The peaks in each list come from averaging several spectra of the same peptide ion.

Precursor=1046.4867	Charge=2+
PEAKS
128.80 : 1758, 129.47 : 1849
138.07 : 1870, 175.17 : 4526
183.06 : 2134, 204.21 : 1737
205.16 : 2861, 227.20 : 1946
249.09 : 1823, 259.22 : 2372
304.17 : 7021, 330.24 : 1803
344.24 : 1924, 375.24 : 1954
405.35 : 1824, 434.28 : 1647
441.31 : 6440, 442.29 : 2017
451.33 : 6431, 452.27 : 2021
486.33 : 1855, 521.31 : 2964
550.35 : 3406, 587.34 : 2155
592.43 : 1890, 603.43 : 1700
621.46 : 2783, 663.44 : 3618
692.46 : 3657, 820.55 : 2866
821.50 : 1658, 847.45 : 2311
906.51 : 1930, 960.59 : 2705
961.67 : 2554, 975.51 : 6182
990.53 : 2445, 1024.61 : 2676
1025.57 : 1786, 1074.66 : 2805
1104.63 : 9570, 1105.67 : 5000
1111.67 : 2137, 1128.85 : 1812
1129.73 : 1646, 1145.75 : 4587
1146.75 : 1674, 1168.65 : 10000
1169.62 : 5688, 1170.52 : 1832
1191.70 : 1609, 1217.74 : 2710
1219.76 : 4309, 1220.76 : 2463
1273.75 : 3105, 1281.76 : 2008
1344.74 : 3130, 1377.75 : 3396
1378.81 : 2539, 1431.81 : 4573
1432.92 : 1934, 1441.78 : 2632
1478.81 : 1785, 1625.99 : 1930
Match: FGVISM[Oxidation]C[Carbamidomethyl]IGSGM[Oxidation]GAAAVFER
Chance of being right: 0.99
Lower-ranked matches: none
Formula: C89H142N24O28S3 | Calculated monoisotopic mass: 2090.9588 Da
Ions assigned: 175.17 [y1]; 451.33 [y3]; 550.35 [y4]; 621.46 [y5]; 692.46 [y6]; 820.55 [y8]; 1024.61 [y10]; 1111.67 [y11]; 1168.65 [y12]; 1281.76 [y13]; 1441.78 [y14]; 205.16 [b2]; 434.28 [y3-NH3]; 603.43 [y5-H2O]; 486.33 [b5-H2O]; 906.51 [b8-H2O]; 304.17 [y2 or b3]; 452.27 [y3 13C]; 821.50 [y8 13C]; 1025.57 [y10 13C]; 1169.62 [y12 13C]

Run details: The sample derives from Zea mays. Fragment ions were generated by HCD. The fragment scans are low resolution (about ±0.5 m/z).